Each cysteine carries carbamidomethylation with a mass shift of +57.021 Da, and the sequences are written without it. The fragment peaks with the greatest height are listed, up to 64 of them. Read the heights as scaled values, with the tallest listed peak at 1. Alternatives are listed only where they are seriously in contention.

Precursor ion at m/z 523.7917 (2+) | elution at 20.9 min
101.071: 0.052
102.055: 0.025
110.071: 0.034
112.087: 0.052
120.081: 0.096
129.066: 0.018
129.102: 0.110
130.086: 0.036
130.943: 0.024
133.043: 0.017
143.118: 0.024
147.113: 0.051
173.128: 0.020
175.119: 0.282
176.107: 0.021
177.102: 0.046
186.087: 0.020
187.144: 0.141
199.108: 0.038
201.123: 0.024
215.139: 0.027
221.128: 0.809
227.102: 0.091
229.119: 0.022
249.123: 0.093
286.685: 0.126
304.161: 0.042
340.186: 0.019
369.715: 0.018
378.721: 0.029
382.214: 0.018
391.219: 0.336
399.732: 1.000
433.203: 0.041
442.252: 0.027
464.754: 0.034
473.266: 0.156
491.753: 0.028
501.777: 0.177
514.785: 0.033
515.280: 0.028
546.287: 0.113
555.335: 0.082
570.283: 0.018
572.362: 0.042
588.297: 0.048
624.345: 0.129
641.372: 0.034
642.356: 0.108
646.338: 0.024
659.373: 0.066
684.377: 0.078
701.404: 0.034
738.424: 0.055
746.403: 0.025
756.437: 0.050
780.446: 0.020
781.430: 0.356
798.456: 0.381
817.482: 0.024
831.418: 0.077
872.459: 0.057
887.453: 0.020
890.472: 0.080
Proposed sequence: TFPEIQRR
Assignment confidence: near certain
Lower-ranked matches: none in contention
Modifications: none | Elemental formula: C46H75N15O13 | Calculated monoisotopic mass: 1045.5669 Da | Mass error: +1.9 ppm | Cleavages seen: 6 of 7 | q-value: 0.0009 | Neutral mass: 1045.569 Da | Order not shown by the fragments: Q6-R7
Explained peaks:
101.071: 0.052 <imm. Q>
102.055: 0.025 <imm. E>
110.071: 0.034 <unassigned>
112.087: 0.052 <imm. R-NH3>
120.081: 0.096 <imm. F>
129.066: 0.018 <unassigned>
129.102: 0.110 <unassigned>
130.086: 0.036 <unassigned>
130.943: 0.024 <unassigned>
133.043: 0.017 <unassigned>
143.118: 0.024 <unassigned>
147.113: 0.051 <unassigned>
173.128: 0.020 <unassigned>
175.119: 0.282 <y1>
176.107: 0.021 <unassigned>
177.102: 0.046 <unassigned>
186.087: 0.020 <unassigned>
187.144: 0.141 <unassigned>
199.108: 0.038 <internal-PE-CO>
201.123: 0.024 <unassigned>
215.139: 0.027 <unassigned>
221.128: 0.809 <a2>
227.102: 0.091 <internal-PE>
229.119: 0.022 <unassigned>
249.123: 0.093 <b2>
286.685: 0.126 <y4^2>
304.161: 0.042 <unassigned>
340.186: 0.019 <internal-PEI>
369.715: 0.018 <unassigned>
378.721: 0.029 <unassigned>
382.214: 0.018 <unassigned>
391.219: 0.336 <y6-NH3^2>
399.732: 1.000 <y6^2>
433.203: 0.041 <unassigned>
442.252: 0.027 <y3-NH3>
464.754: 0.034 <y7-NH3^2>
473.266: 0.156 <y7^2>
491.753: 0.028 <unassigned>
501.777: 0.177 <unassigned>
514.785: 0.033 <prec-H2O^2>
515.280: 0.028 <prec-NH3^2>
546.287: 0.113 <unassigned>
555.335: 0.082 <y4-NH3>
570.283: 0.018 <unassigned>
572.362: 0.042 <y4>
588.297: 0.048 <b5>
624.345: 0.129 <internal-PEIQR>
641.372: 0.034 <unassigned>
642.356: 0.108 <unassigned>
646.338: 0.024 <unassigned>
659.373: 0.066 <unassigned>
684.377: 0.078 <y5-NH3>
701.404: 0.034 <y5>
738.424: 0.055 <unassigned>
746.403: 0.025 <unassigned>
756.437: 0.050 <unassigned>
780.446: 0.020 <y6-H2O>
781.430: 0.356 <y6-NH3>
798.456: 0.381 <y6>
817.482: 0.024 <unassigned>
831.418: 0.077 <unassigned>
872.459: 0.057 <b7>
887.453: 0.020 <unassigned>
890.472: 0.080 <unassigned>

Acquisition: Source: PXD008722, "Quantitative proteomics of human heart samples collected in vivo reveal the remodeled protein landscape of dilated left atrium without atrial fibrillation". organism=Homo sapiens. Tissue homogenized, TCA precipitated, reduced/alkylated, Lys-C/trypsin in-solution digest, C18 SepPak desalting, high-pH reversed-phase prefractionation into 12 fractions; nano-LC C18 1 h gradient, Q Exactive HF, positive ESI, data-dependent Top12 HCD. The enzyme used for digestion was trypsin. How were the ions fragmented? By HCD.